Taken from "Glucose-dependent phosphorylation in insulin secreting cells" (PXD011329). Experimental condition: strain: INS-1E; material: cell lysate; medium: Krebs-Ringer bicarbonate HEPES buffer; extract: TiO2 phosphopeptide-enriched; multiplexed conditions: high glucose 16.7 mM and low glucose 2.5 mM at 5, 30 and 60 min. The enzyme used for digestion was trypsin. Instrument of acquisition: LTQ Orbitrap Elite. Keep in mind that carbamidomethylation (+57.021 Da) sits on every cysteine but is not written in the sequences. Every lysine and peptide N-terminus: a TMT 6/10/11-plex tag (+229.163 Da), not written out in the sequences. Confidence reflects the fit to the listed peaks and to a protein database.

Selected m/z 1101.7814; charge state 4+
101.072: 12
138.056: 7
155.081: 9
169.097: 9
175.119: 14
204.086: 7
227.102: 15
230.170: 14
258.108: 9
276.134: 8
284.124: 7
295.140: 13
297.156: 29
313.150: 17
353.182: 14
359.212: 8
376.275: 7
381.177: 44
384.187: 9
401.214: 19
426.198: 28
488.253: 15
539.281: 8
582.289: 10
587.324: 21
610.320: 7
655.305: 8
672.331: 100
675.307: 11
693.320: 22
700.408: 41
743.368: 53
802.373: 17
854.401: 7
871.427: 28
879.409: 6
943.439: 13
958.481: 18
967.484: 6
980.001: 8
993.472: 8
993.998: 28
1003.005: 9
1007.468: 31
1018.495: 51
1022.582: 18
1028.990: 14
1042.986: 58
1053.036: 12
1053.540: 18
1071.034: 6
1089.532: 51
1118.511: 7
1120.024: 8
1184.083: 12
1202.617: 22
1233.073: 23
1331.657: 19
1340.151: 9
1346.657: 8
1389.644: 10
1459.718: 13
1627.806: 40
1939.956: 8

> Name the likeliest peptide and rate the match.
EEVIPRS(+79.97)PEPCPGQQAPGPEPSQPAQELAFQAPSSPER
Match confidence: high

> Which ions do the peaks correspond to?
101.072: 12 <imm(Q)>
138.056: 7 <none>
155.081: 9 <int PG>
169.097: 9 <int AP>
175.119: 14 <y1>
204.086: 7 <none>
227.102: 15 <int PE>
230.170: 14 <cleaved tag>
258.108: 9 <int QE>
276.134: 8 <int FQ>
284.124: 7 <int GPE>
295.140: 13 <int PSQ-H2O>
297.156: 29 <int QAP>
313.150: 17 <int PSQ>
353.182: 14 <none>
359.212: 8 <b1>
376.275: 7 <none>
381.177: 44 <int PGPE>
384.187: 9 <y3-NH3>
401.214: 19 <y3>
426.198: 28 <int PAQE>
488.253: 15 <b2>
539.281: 8 <int PAQEL>
582.289: 10 <none>
587.324: 21 <b3>
610.320: 7 <int PAQELA>
655.305: 8 <y6-NH3>
672.331: 100 <y6>
675.307: 11 <none>
693.320: 22 <none>
700.408: 41 <b4>
743.368: 53 <y7>
802.373: 17 <b11 2+>
854.401: 7 <y8-NH3>
871.427: 28 <y8>
879.409: 6 <b13 2+>
943.439: 13 <b14 2+>
958.481: 18 <b15-H3PO4 2+>
967.484: 6 <none>
980.001: 8 <none>
993.472: 8 <none>
993.998: 28 <b16-H3PO4 2+>
1003.005: 9 <none>
1007.468: 31 <b15 2+>
1018.495: 51 <y9>
1022.582: 18 <b7-H3PO4>
1028.990: 14 <none>
1042.986: 58 <b16 2+>
1053.036: 12 <none>
1053.540: 18 <none>
1071.034: 6 <b18-H3PO4 2+>
1089.532: 51 <y10>
1118.511: 7 <none>
1120.024: 8 <b18 2+>
1184.083: 12 <b20-H3PO4 2+>
1202.617: 22 <y11>
1233.073: 23 <b20 2+>
1331.657: 19 <y12>
1340.151: 9 <b23-H3PO4 2+>
1346.657: 8 <b9>
1389.644: 10 <none>
1459.718: 13 <y13>
1627.806: 40 <y15>
1939.956: 8 <y18>

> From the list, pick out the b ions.
b1, b2, b3, b4, b9, b11, b13, b14, b15, b16, b18 and b20.

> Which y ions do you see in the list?
y1, y3, y6, y7, y8, y9, y10, y11, y12, y13, y15 and y18.

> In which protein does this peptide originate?
Coiled-coil domain-containing protein 86 (Ccdc86, Q5XIB5), residues 136 to 173.